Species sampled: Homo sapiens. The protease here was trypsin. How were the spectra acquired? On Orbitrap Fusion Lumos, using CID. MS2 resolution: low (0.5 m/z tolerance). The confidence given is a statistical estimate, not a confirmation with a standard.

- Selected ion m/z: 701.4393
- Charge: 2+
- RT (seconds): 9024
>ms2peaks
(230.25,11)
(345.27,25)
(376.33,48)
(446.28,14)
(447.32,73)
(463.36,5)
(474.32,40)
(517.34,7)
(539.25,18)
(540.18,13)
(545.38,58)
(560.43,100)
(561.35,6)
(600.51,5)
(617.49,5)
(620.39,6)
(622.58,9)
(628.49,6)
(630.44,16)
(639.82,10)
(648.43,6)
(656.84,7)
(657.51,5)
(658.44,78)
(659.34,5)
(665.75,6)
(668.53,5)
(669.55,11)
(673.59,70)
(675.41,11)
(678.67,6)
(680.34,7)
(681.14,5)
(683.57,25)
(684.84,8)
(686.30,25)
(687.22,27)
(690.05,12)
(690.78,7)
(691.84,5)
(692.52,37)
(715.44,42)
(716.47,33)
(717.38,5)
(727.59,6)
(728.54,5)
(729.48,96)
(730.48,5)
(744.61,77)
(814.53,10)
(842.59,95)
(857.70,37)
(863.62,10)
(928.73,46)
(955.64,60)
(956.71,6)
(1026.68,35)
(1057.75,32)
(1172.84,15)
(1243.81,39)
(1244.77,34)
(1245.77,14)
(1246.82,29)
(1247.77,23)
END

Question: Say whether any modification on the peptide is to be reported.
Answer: Yes. To be listed: a TMT 6/10/11-plex tag on the N-terminus and a TMT 6/10/11-plex tag on K9.

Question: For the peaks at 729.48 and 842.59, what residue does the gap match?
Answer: The peaks are 113.11 apart, matching leucine or isoleucine (L/I) with residue mass 113.08.

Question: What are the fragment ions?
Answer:
376.33 → y1
447.32 → y2
560.43 → y3
673.59 → y4
744.61 → y5
857.70 → y6
928.73 → y7
1057.75 → y8
345.27 → b1
474.32 → b2
545.38 → b3
658.44 → b4
729.48 → b5
842.59 → b6
955.64 → b7
1026.68 → b8
727.59 → y5-17
446.28 → a2
517.34 → a3
630.44 → a4
814.53 → a6
692.52 → precursor-18^2+
561.35 → y3 M+1
659.34 → b4 M+1
730.48 → b5 M+1
956.71 → b7 M+1

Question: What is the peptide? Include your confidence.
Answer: (+229.16)-DEALAILAK(+229.16), secure, 99%

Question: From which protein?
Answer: Small subunit processome component 20 homolog (UTP20, O75691), residues 440 to 448.

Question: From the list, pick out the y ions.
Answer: y1, y2, y3, y4, y5, y6, y7 and y8.